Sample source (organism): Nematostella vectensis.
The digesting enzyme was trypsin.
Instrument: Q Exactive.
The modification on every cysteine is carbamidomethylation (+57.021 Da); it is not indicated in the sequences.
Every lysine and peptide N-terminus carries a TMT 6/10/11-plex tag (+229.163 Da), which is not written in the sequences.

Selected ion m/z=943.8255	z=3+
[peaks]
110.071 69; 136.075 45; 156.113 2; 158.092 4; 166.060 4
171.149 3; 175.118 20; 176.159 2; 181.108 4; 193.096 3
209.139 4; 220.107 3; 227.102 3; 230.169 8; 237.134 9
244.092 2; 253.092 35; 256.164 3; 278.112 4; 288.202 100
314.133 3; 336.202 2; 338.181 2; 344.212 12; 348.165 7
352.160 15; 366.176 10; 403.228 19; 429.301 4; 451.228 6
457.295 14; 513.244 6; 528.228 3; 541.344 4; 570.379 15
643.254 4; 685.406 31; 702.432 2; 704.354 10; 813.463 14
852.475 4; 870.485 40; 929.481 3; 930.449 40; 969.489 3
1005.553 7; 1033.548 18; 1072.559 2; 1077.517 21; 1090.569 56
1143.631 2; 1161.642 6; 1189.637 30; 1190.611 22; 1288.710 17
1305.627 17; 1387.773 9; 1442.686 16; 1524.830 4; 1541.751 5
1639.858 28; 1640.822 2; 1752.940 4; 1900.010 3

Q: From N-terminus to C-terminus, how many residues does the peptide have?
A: It has 23 residues.

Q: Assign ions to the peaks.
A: y1 +R (175.118), y2 +L (288.202), y3 +D (403.228), y6 +SVD (704.354), y8 +PE (930.449), y9 +F (1077.517), y10 +I (1190.611), y11 +D (1305.627), y12 +H (1442.686), y13 +V (1541.751), y14 +V (1640.822), b1 +N (344.212), b2 +L (457.295), b3 +L (570.379), b4 +D (685.406), b5 +Q (813.463), b6 +G (870.485), b7 +Y (1033.548), b8 +G (1090.569), b9 +V (1189.637), b10 +V (1288.710), b11 +V (1387.773), b12 +H (1524.830), b13 +D (1639.858), b14 +I (1752.940), b15 +F (1900.010), y1-NH3 (158.092), b6-H2O (852.475), b8-H2O (1072.559), a2 (429.301), a7 (1005.553), a9 (1161.642), internal VH-CO (209.139), internal PE (227.102), internal VH (237.134), internal DQ (244.092), internal HD (253.092), internal GVV (256.164), internal GYG (278.112), internal PES (314.133), internal VVH (336.202), internal VHD (352.160), internal HDI (366.176), internal VVHD (451.228), internal HDIF (513.244), internal PESVD (528.228), internal PESVDD (643.254), Imm-H (110.071), Imm-Y (136.075), tag ion (230.169)

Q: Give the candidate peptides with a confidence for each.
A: NLLDQGYGVVVHDIFPESVDDLR
Match confidence: almost certain

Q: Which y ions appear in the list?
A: y1, y2, y3, y6, y8, y9, y10, y11, y12, y13 and y14.